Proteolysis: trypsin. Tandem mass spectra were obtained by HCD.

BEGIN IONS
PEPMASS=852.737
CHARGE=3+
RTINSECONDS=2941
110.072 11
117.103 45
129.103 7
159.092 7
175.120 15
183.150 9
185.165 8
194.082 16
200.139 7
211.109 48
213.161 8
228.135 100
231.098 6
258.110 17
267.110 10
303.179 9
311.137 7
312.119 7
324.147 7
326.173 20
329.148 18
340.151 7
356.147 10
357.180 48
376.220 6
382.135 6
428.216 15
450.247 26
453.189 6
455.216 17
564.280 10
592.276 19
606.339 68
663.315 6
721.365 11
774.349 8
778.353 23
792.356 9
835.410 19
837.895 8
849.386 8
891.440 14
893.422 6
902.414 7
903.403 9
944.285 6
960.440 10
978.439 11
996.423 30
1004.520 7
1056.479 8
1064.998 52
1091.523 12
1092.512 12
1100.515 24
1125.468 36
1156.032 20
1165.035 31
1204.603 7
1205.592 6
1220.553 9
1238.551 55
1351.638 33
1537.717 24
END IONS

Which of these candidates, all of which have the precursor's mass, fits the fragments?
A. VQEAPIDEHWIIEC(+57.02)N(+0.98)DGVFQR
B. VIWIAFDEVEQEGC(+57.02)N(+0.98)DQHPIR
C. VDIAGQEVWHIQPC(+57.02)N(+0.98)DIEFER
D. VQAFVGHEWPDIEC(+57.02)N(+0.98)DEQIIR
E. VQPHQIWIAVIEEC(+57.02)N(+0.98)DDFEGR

A fits best.

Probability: 99%
Annotation: 175.120 y1; 303.179 y2; 450.247 y3; 606.339 y5; 721.365 y6; 996.423 y8; 1125.468 y9; 1238.551 y10; 1351.638 y11; 1537.717 y12; 837.895 y13(2+); 902.414 y14(2+); 1064.998 y17(2+); 1100.515 y18(2+); 1165.035 y19(2+); 228.135 b2; 357.180 b3; 428.216 b4; 1220.553 y10-H2O; 1056.479 y17-NH3(2+); 1156.032 y19-H2O(2+); 211.109 b2-NH3; 340.151 b3-NH3; 200.139 a2; 258.110 internal-QE; 267.110 internal-EH; 311.137 internal-QEA-H2O; 324.147 internal-HW; 326.173 internal-PID; 329.148 internal-QEA; 382.135 internal-DEH; 453.189 internal-EHW; 455.216 internal-PIDE; 592.276 internal-PIDEH; 778.353 internal-PIDEHW; 110.072 Imm-H; 159.092 Imm-W